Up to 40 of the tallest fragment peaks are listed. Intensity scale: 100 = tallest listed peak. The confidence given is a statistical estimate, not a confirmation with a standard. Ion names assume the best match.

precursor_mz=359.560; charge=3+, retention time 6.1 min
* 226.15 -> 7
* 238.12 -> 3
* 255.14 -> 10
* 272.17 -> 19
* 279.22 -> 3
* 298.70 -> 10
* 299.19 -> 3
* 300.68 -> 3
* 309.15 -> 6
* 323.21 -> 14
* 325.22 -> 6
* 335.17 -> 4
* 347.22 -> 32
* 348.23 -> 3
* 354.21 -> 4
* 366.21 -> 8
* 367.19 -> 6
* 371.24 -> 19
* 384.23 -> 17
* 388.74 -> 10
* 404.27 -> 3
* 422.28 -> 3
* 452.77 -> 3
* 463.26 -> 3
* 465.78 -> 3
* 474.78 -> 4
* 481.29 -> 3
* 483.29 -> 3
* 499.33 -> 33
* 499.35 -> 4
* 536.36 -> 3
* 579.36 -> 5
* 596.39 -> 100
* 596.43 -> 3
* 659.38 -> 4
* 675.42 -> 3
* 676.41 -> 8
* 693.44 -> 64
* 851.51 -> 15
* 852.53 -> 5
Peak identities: 272.17: y2, 371.24: y3, 499.33: y4, 596.39: y5, 298.70: y5(2+), 693.44: y6, 347.22: y6(2+), 851.51: y8, 474.78: y9(2+), 226.15: b2, 384.23: b4, 255.14: y2-NH3, 354.21: y3-NH3, 579.36: y5-NH3, 676.41: y6-NH3, 388.74: y7-H2O(2+), 465.78: y9-H2O(2+), 366.21: b4-H2O, 367.19: b4-NH3, 463.26: b5-H2O, 325.22: int PKV, 422.28: int PPKV
Peptide: KPGTPPKVPR, probability 99%
Modified residues: none; Elemental formula: C49H85N15O12; Monoisotopic mass: 1075.6502 Da; Bond coverage: 7 of 9; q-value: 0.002; Observed mass: 1075.658 Da

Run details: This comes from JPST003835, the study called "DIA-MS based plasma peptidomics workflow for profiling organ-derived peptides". Source organism: Mus musculus. Recorded for this sample: material: cerebellum; extract: endogenous peptide extract. Prep note: protease digestion skipped. Note that the instrument was timsTOF HT.